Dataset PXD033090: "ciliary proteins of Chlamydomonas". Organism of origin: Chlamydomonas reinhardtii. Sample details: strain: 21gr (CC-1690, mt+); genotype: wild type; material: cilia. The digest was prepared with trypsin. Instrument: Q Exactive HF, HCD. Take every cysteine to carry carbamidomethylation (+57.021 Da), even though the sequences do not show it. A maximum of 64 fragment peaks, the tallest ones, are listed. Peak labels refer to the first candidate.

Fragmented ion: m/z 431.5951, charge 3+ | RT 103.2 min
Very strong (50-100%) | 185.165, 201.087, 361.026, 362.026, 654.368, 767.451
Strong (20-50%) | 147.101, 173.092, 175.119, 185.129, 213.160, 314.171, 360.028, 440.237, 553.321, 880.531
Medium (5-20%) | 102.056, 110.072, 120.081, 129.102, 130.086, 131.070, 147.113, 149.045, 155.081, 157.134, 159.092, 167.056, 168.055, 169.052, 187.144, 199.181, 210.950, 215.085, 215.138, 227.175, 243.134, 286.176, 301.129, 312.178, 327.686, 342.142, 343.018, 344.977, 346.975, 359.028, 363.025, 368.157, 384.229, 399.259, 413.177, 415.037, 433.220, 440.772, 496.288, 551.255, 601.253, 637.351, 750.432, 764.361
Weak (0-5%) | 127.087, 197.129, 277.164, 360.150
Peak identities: 175.119 (y1+ +R), 312.178 (y2+ +H), 440.237 (y3+ +Q), 553.321 (y4+ +L), 277.164 (y4++), 654.368 (y5+ +T), 327.686 (y5++), 767.451 (y6+ +L), 384.229 (y6++), 880.531 (y7+ +L), 440.772 (y7++), 213.160 (b2+ +VL), 750.432 (y6-NH3+), 496.288 (y8-H2O++), 185.165 (a2+), 314.171 (internal LAE), 102.056 (Imm-E), 110.072 (Imm-H)
Candidate: VLAELLTLQHR [very strong, 99%]
Mods: none | Molecular formula: C58H101N17O16 | Theoretical neutral mass: 1291.7612 Da | Matched intensity: 42% | Cleavages seen: 8 of 10 | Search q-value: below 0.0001 | Taxon: Chlamydomonas reinhardtii | Observed mass: 1291.763 Da | Order taken from the database: V1-L2, A3-E4